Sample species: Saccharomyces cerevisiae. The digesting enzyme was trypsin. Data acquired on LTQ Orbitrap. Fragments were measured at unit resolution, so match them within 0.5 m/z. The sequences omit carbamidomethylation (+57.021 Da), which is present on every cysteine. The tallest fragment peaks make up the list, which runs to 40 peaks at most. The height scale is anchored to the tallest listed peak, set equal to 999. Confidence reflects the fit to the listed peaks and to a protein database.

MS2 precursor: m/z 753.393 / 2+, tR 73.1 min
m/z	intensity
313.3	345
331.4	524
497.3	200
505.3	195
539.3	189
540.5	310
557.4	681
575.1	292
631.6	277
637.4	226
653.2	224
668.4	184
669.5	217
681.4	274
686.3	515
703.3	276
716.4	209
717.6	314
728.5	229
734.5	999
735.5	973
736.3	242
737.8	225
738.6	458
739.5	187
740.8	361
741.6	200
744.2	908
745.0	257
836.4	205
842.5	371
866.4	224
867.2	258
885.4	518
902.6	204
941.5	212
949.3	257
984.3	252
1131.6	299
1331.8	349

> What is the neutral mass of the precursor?
1504.771 Da; that is (m/z − 1.00728) times 2.

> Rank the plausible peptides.
1. MIIFVSEEPERR [0.99]

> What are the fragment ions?
y2 = 331.4, y4 = 557.4, y5 = 686.3, y7 = 902.6, y9++ = 575.1, y10++ = 631.6, b4 = 505.3, b8 = 949.3, b11 = 1331.8, y2-H2O = 313.3, y4-H2O = 539.3, y5-H2O = 668.4, y5-NH3 = 669.5, y9-NH3 = 1131.6, parent-H2O++ = 744.2

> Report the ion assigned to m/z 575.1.
m/z 575.1: y9++, the last 9 residues (FVSEEPERR), charge 2+.

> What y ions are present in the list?
y2, y4, y5, y7, y9 and y10.